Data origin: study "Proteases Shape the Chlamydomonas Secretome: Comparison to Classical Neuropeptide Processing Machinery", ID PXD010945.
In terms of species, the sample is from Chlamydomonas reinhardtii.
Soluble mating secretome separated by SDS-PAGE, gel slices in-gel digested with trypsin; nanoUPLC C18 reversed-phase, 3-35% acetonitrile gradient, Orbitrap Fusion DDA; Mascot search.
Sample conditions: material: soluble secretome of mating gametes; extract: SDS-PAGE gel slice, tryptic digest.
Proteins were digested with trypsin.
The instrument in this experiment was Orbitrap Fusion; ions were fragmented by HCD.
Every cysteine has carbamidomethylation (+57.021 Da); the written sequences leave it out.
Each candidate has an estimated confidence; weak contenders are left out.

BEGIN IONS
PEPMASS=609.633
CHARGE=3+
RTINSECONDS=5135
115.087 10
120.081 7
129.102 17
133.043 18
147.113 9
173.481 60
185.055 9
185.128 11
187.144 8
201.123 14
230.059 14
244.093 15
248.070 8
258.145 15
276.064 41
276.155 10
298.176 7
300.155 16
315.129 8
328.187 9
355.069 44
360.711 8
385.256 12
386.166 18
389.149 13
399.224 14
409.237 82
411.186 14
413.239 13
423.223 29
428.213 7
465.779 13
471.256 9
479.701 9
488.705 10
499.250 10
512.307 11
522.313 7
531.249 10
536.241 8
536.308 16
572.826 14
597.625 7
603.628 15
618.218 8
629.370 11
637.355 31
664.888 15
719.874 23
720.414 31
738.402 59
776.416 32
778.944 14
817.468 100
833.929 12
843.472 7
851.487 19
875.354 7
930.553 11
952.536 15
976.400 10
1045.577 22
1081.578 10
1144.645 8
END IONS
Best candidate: CDINDKETLTTIFEK, confident
Intensity explained: 40%; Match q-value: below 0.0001; Protein's organism: Chlamydomonas reinhardtii; Neutral mass: 1825.877 Da; Residues whose order the peaks leave open: N4-D5
Assigned peaks: 147.113: y1, 276.155: y2, 423.223: y3, 536.308: y4, 637.355: y5, 738.402: y6, 851.487: y7, 952.536: y8, 1081.578: y9, 719.874: y12^2, 776.416: y13^2, 833.929: y14^2, 276.064: b2, 389.149: b3, 618.218: b5, 875.354: b7, 976.400: b8, 488.705: b8^2, 129.102: y1-18, 258.145: y2-18, 479.701: b8-18^2, 536.241: b9-18^2, 133.043: a1, 248.070: a2, 603.628: parent-18^3, 471.256: internal INDK, 120.081: imm. F
Likely also present: AAQDIALVDLPPTHPIR, charge 3, m/z 609.68; its peaks: 385.256: y3, 386.166: b4, 499.250: b5, 522.313: y4, 720.414: y6, 817.468: y7, 930.553: y8, 1045.577: y9, 1144.645: y10